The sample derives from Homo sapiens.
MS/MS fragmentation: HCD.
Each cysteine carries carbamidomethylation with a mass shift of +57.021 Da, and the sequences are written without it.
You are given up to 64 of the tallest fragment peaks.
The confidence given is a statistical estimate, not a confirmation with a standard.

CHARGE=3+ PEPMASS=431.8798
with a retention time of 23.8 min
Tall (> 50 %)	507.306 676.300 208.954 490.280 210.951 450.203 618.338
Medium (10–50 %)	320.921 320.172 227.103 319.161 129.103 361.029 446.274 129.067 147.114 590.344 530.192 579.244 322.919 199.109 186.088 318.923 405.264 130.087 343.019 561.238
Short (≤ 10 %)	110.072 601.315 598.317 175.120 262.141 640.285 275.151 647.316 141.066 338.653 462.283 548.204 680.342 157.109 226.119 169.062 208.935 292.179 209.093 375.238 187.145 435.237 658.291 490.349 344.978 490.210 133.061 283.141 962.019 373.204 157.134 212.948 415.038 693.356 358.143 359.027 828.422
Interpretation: RYLGQPEMGDK (99%)
Modifications: none
Molecular formula: C55H88N16O18S
Matched intensity: 53%
Species: Homo sapiens
Neutral mass: 1292.618 Da
Order taken from the database: R1-Y2, L3-G4
Ion assignments: 129.10 is y_1-H2O | 130.09 is y_1-NH3 | 147.11 is y_1 | 186.09 is GQ internal | 199.11 is PE-CO internal | 209.09 is PE-H2O internal | 226.12 is QP internal | 227.10 is PE internal | 262.14 is y_2 | 283.14 is GQP internal | 292.18 is a_2 | 319.16 is y_3 | 320.17 is b_2 | 338.65 is y_6++ | 358.14 is PEM internal | 405.26 is a_3 | 450.20 is y_4 | 462.28 is a_4 | 490.28 is b_4 | 530.19 is PEMGD internal | 561.24 is y_5-H2O | 579.24 is y_5 | 590.34 is a_5 | 601.32 is b_5-NH3 | 618.34 is b_5 | 647.32 is precursor++ | 658.29 is y_6-H2O | 676.30 is y_6